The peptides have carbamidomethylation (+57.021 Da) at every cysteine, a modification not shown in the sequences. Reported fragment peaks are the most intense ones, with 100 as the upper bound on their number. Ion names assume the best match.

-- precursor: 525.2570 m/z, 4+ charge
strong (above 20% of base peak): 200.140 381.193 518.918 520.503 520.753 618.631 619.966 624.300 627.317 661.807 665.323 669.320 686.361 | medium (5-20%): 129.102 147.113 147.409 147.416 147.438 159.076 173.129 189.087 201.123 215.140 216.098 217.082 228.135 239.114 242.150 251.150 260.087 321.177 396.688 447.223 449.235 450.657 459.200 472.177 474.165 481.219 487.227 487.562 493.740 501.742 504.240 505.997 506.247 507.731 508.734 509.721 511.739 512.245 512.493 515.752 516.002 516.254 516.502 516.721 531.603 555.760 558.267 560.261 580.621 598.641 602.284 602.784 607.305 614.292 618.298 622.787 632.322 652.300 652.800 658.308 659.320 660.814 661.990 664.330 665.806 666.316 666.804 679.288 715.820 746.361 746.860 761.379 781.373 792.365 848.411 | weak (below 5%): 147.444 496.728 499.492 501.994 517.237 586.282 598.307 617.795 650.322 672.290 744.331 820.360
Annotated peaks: 147.11 y1 +K | 321.18 y3 +SS | 449.24 y4 +Q | 607.31 y6 +SA | 664.33 y7 +G | 761.38 y8 +P | 381.19 y8 2+ | 848.41 y9 +S | 580.62 y17 3+ | 624.30 y18 3+ +M | 661.99 y19 3+ +L | 228.14 b2 +NL | 669.32 b12 2+ | 746.36 b14 2+ +PG | 129.10 y1-H2O | 660.81 b12-NH3 2+ | 200.14 a2 | 520.75 prec-H2O 4+ | 216.10 internal-GSA | 746.86 b14 2+ 13C
Interpretation: NLMQRASPHSQSPGSAQSSK - 0.99
Mods: none
Formula: C84H140N30O31S
Backbone bonds with an ion: 10 of 19

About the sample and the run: Sample conditions: run type: standard. Fragmentation was done with HCD. Origin: chemical peptide synthesis.